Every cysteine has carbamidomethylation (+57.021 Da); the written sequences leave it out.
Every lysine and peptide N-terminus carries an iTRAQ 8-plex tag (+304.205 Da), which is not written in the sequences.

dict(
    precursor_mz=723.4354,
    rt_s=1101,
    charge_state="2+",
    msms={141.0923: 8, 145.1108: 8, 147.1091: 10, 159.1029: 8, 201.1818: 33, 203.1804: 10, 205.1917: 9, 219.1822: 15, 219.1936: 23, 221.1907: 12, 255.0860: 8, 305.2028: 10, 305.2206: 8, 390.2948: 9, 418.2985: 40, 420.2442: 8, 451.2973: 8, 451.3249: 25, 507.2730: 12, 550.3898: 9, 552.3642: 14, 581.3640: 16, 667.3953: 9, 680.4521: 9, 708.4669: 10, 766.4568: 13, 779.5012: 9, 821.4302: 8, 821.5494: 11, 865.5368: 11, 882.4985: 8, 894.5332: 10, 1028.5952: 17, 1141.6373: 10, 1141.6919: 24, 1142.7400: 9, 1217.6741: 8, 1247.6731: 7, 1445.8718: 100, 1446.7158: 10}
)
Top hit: IYVVDTK
Match confidence: 99%
Runners-up: nothing close
Formula: C53[13C]14H112N14[15N]2O18; Error: -13.0 ppm; Bond coverage: 6 of 6; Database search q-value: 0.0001; Measured neutral mass: 1444.856 Da; Order not fixed by the main ion series: none
Peak labels:
418.2985: b1
451.3249: y1
552.3642: y2
581.3640: b2
667.3953: y3
766.4568: y4
779.5012: b4
865.5368: y5
894.5332: b5
1028.5952: y6

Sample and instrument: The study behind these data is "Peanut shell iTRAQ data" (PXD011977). organism=Arachis hypogaea. Sample conditions: run type: fraction series; material: shell; extract: high-pH reversed-phase peptide fraction; itraq channels: mixed treatment conditions. Enzyme used for proteolysis: trypsin. Note that the instrument was TripleTOF 5600.